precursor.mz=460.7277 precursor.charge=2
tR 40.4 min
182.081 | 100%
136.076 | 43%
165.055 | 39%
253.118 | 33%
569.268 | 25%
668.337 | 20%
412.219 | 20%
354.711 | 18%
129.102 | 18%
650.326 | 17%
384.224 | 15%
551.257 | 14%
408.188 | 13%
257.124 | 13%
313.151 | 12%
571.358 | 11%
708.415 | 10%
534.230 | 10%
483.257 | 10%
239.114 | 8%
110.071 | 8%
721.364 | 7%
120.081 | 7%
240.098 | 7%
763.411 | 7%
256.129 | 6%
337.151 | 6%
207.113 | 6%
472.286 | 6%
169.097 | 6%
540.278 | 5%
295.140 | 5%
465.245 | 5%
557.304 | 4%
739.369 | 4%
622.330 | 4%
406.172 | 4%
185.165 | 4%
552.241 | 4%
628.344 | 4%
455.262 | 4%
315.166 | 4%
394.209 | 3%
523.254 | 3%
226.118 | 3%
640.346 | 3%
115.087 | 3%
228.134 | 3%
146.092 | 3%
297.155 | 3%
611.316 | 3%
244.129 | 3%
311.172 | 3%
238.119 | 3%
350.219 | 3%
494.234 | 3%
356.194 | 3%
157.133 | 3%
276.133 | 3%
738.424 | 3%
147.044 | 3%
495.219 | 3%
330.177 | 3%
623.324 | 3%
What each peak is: {"imm. Y": 136.076, "internal PA": 169.097, "y1": 182.081, "internal QP": 226.118, "internal GVA": 228.134, "internal PAS-18": 238.119, "b2-18": 239.114, "b2-17": 240.098, "internal SGV": 244.129, "y2": 253.118, "internal PAS": 256.129, "b2": 257.124, "internal QPA": 297.155, "internal PASG": 313.151, "internal ASGV": 315.166, "b3-17": 337.151, "b4-17": 408.188, "internal PASGV": 412.219, "internal PASGVA": 483.257, "b5-18": 494.234, "b5-17": 495.219, "b6-18": 551.257, "b6-17": 552.241, "b6": 569.268, "a7": 640.346, "b7-18": 650.326, "b7": 668.337, "b8-18": 721.364, "b8": 739.369}
Proposed sequence: QQPASGVAY (0.99)
Modifications: none
Precursor mass error: +1.0 ppm
Matched intensity: 63%
From protein: Zinc finger RNA-binding protein (ZFR, Q96KR1)
Protein positions: 47-55
Order taken from the database: P3-G6

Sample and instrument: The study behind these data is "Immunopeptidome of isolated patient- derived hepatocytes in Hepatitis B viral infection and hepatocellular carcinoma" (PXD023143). Species: Homo sapiens. The workflow contained no protease digestion step. Precursors were fragmented using HCD; instrument: Orbitrap Fusion Lumos.